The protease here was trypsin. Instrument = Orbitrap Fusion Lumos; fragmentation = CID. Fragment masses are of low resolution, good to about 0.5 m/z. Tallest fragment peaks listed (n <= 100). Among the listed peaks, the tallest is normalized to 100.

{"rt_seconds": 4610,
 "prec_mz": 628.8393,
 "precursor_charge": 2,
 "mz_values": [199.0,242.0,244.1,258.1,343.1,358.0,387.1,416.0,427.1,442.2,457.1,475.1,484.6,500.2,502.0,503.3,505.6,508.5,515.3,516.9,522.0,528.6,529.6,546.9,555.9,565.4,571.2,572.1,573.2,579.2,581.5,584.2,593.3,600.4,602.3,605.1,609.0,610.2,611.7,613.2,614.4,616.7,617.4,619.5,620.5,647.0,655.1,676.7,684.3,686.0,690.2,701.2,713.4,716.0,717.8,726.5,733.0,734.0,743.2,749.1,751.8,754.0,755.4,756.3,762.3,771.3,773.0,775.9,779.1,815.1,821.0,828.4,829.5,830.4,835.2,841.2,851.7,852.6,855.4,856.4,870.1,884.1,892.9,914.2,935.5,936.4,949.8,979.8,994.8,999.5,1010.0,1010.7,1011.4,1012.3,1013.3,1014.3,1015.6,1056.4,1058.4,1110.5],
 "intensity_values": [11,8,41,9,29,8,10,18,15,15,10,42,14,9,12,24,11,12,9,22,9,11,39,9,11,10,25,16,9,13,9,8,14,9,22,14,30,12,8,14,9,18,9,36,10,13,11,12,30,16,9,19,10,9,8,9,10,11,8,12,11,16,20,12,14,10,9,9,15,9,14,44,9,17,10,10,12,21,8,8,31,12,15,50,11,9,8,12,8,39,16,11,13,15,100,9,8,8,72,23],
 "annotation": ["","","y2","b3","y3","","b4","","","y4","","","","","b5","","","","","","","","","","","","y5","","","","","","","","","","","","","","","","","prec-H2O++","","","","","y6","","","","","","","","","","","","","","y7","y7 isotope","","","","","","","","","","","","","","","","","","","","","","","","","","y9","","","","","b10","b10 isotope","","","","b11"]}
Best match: SGIEDALEVVPK, very strong, 99%
Molecular formula: C55H93N13O20 | Share of listed intensity explained: 25% | Cleavages seen: 9 of 11 | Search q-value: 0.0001 | Neutral mass: 1255.664 Da